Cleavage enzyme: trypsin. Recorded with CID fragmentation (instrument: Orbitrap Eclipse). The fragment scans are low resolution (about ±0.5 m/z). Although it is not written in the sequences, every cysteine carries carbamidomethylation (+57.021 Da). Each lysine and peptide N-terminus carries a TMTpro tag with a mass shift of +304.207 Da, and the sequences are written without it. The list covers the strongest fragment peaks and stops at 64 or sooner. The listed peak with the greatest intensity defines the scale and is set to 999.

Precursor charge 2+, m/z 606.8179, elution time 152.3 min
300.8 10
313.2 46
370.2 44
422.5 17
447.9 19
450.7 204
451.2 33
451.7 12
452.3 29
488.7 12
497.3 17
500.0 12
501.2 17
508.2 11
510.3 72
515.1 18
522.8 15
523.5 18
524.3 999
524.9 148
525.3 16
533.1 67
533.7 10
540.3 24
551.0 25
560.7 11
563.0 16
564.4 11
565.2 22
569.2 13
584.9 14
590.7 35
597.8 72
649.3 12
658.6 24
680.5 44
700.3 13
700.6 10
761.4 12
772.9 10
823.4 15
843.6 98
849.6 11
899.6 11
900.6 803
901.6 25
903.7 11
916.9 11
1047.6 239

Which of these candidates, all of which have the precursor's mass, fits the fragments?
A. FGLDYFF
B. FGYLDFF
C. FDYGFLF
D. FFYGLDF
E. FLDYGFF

Select E (FLDYGFF).

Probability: 99%
Identified fragments:
313.2 y2
370.2 y3
533.1 y4
565.2 b2
597.8 precursor-H2O^2+
680.5 b3
843.6 b4
900.6 b5
901.6 b5 isotope
1047.6 b6